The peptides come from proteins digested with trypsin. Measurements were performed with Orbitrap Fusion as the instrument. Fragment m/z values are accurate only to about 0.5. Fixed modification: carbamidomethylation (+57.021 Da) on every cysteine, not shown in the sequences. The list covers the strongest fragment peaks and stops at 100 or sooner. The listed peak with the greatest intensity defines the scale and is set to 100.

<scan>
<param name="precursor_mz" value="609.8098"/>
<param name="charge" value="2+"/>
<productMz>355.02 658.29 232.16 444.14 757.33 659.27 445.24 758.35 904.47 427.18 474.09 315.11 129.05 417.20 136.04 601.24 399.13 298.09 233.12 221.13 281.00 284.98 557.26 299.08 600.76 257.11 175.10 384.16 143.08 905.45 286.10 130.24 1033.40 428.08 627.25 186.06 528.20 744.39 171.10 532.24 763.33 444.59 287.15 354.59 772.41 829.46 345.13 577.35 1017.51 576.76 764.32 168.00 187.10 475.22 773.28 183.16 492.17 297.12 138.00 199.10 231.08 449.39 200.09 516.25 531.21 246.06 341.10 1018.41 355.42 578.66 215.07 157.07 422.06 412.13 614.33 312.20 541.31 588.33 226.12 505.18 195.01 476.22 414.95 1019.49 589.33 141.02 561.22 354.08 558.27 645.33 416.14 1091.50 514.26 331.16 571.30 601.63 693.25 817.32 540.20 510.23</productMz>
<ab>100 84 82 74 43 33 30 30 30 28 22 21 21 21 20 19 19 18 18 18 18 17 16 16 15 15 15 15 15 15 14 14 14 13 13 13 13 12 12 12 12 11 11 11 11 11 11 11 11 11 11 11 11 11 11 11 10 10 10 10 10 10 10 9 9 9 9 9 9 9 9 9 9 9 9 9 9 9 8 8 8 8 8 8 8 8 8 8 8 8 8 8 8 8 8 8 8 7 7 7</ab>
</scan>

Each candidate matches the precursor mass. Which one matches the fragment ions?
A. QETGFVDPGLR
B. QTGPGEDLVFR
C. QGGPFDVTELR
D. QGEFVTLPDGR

Option D, QGEFVTLPDGR. The b and y ion matches total 4 for A, 3 for B, 4 for C and 11 for D.

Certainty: 0.99
Ions assigned:
- y1-H2O, 157.07
- b2-H2O, 168.00
- y1, 175.10
- b2, 186.06
- y2-NH3, 215.07
- y2, 232.16
- b3-H2O, 297.12
- b3-NH3, 298.09
- b3, 315.11
- y4-NH3, 427.18
- y4, 444.14
- y5-NH3, 540.20
- y5, 557.26
- y5 M+1, 558.27
- b5, 561.22
- parent-H2O^2, 600.76
- b6-NH3, 645.33
- y6, 658.29
- y6 M+1, 659.27
- y7, 757.33
- y8, 904.47
- y8 M+1, 905.45
- y9, 1033.40